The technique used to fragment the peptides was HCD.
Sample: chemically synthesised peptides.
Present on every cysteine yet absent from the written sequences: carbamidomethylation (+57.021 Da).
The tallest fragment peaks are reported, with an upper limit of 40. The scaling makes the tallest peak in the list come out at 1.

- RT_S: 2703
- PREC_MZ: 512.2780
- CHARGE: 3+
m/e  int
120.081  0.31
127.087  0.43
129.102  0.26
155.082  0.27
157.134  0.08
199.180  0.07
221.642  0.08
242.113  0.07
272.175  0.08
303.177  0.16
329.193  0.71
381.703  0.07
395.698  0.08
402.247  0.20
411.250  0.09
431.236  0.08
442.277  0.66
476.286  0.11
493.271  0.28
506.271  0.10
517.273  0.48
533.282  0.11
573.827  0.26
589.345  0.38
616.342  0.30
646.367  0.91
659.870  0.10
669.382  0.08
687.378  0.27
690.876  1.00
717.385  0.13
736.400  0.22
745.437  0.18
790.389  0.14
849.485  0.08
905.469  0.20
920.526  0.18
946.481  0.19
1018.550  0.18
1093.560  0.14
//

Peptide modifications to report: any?
Negative.

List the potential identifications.
GPSFKICVGFLGPR
Certainty: 99%

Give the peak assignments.
imm. F	120.081
a2	127.087
b2	155.082
y4(2+)	221.642
b3	242.113
y2	272.175
y3	329.193
b7(2+)	395.698
y4	442.277
internal SFKI	476.286
y13(3+)	493.271
parent-H2O(3+)	506.271
b5	517.273
y10(2+)	573.827
y5	589.345
y6	646.367
y12(2+)	690.876
y7	745.437
b7	790.389
y8	905.469
b9	946.481
y9	1018.550
b10	1093.560
Likely also present: FEKAFLLAVDVGAR, 3+, precursor 512.62. Ions: y3 303.177, y4 402.247, y6 616.342, y7 687.378, b6 736.400, b7 849.485, b8 920.526